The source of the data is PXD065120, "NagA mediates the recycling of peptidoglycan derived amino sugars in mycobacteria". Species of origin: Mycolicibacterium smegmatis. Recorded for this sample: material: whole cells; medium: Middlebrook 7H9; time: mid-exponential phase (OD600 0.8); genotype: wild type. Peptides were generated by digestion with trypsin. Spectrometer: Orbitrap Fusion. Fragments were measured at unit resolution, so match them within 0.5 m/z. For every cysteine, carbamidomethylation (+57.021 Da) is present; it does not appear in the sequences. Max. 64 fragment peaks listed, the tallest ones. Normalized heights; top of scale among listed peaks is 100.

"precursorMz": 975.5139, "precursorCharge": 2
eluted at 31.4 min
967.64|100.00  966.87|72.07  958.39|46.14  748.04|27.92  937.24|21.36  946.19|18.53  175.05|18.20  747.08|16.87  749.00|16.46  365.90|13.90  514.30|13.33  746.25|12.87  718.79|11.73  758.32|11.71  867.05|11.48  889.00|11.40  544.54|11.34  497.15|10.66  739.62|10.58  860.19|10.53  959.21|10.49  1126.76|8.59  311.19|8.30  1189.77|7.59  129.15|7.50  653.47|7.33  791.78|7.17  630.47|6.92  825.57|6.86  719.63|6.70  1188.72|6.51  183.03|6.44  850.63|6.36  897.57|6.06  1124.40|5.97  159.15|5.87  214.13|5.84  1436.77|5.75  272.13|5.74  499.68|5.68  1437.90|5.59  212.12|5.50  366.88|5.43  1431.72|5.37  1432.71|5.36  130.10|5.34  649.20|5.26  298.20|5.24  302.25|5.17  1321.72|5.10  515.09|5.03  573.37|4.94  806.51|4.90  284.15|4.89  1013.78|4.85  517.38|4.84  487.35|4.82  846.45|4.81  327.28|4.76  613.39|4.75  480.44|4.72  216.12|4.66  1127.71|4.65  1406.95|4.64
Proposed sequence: QATGRPNVIVFHGGFHGR
Confidence: near certain
Theoretical neutral mass: 1949.0132 Da
Precursor error: +0.0 ppm
Intensity explained: 30%
Protein: (S)-3-amino-2-methylpropionate transaminase (MSMEI_2427, I7FBL3)
Protein positions: 112-129
Taxon: Mycolicibacterium smegmatis
Measured neutral mass: 1949.013 Da
Matched peaks: y1 +R 175.05, y5 573.37, y6 +G 630.47, y10 1126.76, y13 +PNV 1436.77, y13++ 718.79, y15++ +GR 825.57, b5 514.30, b16++ 860.19, y2-H2O 214.13, y12-H2O 1321.72, y16-H2O++ 867.05, b2-NH3 183.03, b3-NH3 284.15, b5-NH3 497.15, b8-H2O 806.51, precursor-H2O++ 966.87, y10 isotope 1127.71, y13 isotope 1437.90